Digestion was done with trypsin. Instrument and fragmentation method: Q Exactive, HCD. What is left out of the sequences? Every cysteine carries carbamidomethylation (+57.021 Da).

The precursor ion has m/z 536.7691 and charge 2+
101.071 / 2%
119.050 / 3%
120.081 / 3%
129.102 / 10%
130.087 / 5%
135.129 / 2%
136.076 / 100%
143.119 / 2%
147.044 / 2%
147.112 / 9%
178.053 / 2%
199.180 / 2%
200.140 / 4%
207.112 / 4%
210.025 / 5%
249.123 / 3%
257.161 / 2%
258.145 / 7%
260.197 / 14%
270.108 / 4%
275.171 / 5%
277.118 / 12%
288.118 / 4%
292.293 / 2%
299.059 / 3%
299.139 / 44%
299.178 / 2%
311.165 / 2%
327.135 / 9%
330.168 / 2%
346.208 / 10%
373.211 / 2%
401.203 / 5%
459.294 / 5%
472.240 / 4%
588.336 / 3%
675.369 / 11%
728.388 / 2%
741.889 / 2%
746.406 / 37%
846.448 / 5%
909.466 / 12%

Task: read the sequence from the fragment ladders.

For the precursor at m/z 536.7691 in charge state 2+, the neutral mass is 1071.524 Da.

y fragments, read from the C-terminus, starting with one water and one proton (19.018):
y1 147.112: +128.094 = K
y2 275.171: +128.059 = Q
y3 346.208: +71.037 = A
y4 459.294: +113.086 = L/I
y5 588.336: +129.042 = E
y6 675.369: +87.033 = S
y7 746.406: +71.037 = A
y8 909.466: +163.060 = Y
Subtracting the last y ion from MH+: 163.06 = Y

Assigned peptide YYASEIAQK, theoretical mass 1071.524 Da. Caveat: nothing in these steps tells L from I.

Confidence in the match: 99%
Ion assignments: 101.071 = imm. Q, 129.102 = y1-18, 130.087 = y1-17, 136.076 = imm. Y, 147.112 = y1, 257.161 = y2-18, 258.145 = y2-17, 270.108 = ASE-18 internal, 275.171 = y2, 288.118 = ASE internal, 299.139 = a2, 327.135 = b2, 330.168 = SEI internal, 346.208 = y3, 401.203 = ASEI internal, 459.294 = y4, 588.336 = y5, 675.369 = y6, 728.388 = y7-18, 746.406 = y7, 909.466 = y8